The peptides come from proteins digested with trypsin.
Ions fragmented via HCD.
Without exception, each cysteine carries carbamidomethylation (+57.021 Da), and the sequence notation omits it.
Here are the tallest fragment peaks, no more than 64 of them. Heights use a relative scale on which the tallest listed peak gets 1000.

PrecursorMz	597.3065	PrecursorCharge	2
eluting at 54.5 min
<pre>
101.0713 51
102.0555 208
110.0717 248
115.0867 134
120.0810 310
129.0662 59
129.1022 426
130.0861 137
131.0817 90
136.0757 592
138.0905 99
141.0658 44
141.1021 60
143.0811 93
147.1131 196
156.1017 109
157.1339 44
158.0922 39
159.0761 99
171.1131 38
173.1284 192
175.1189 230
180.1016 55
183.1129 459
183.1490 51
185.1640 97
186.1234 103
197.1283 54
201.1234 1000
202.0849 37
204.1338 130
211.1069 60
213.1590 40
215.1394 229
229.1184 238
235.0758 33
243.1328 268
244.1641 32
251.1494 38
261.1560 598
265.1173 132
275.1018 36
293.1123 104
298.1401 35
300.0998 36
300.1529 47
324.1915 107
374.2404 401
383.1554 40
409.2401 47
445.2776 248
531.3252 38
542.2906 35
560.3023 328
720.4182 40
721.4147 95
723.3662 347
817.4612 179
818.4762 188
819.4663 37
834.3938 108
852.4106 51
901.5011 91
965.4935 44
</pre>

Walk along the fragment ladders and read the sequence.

In neutral form, the 2+ precursor at m/z 597.3065 has a mass of 1192.598 Da.

y series, read from the C-terminus, starting from water plus a proton (19.018):
y1 147.1131: +128.0953 = K
y2 204.1338: +57.0207 = G
y3 261.1560: +57.0222 = G
y4 374.2404: +113.0844 = L/I
y5 445.2776: +71.0372 = A
y6 560.3023: +115.0247 = maybe D
y7 723.3662: +163.0639 = Y
y8 852.4106: +129.0444 = E
y9 965.4935: +113.0829 = L/I
The gap from the last y ion to the whole peptide (MH+) is 228.11, which corresponds to maybe D + L/I, or E + V, or M + P; order not shown

That gives [gap 228.11]LEY[gap 115.0247]ALGGK; these steps do not settle the rest. Read L as L or I.

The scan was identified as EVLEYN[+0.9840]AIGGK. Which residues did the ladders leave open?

The gap of 228.11 is EV, calculated 228.111.
The gap of 115.0247 is N[+0.9840], calculated 115.027.
Whole peptide: calculated 1192.598 Da, measured 1192.598.

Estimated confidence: 0.99
Annotation: a1 at 102.0555, y1-H2O at 129.1022, y1-NH3 at 130.0861, Y immonium at 136.0757, y1 at 147.1131, int IG at 171.1131, int VL-CO at 185.1640, y2-H2O at 186.1234, a2 at 201.1234, y2 at 204.1338, b2-H2O at 211.1069, int VL at 213.1590, int LE-CO at 215.1394, b2 at 229.1184, int LE at 243.1328, y3 at 261.1560, int EY-CO at 265.1173, int EY-H2O at 275.1018, int EY at 293.1123, int N[+0.9840]AI at 300.1529, b3-H2O at 324.1915, y4 at 374.2404, y5 at 445.2776, y6 at 560.3023, y7 at 723.3662, y8-H2O at 834.3938, y8 at 852.4106, y9 at 965.4935